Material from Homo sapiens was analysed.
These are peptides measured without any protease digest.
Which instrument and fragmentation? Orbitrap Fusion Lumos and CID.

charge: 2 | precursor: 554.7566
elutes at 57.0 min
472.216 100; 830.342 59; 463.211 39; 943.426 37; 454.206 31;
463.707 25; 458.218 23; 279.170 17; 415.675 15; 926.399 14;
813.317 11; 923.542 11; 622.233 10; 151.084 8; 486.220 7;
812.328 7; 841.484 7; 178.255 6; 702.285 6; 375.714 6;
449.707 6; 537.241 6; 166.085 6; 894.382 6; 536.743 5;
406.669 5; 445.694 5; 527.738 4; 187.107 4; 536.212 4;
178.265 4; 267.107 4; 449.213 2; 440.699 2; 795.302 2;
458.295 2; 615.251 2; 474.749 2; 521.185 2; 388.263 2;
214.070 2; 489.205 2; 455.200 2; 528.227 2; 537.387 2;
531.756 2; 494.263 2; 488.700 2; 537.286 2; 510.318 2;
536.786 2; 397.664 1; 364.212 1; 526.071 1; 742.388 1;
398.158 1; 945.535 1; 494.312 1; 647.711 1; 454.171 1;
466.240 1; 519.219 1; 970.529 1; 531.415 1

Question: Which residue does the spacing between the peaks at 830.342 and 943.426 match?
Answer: For a gap of 113.084, the match is leucine or isoleucine (L/I), with residue mass 113.084.

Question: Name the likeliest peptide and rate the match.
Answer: QHDFSSQIF
Reliability: 99%
Close rivals: none close

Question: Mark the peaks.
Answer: 166.085 = y1, 279.170 = y2, 406.669 = b7-H2O^2, 415.675 = b7^2, 463.211 = b8-H2O^2, 463.707 = b8-NH3^2, 472.216 = b8^2, 494.263 = y4, 615.251 = b5, 702.285 = b6, 812.328 = b7-H2O, 813.317 = b7-NH3, 830.342 = b7, 926.399 = b8-NH3, 943.426 = b8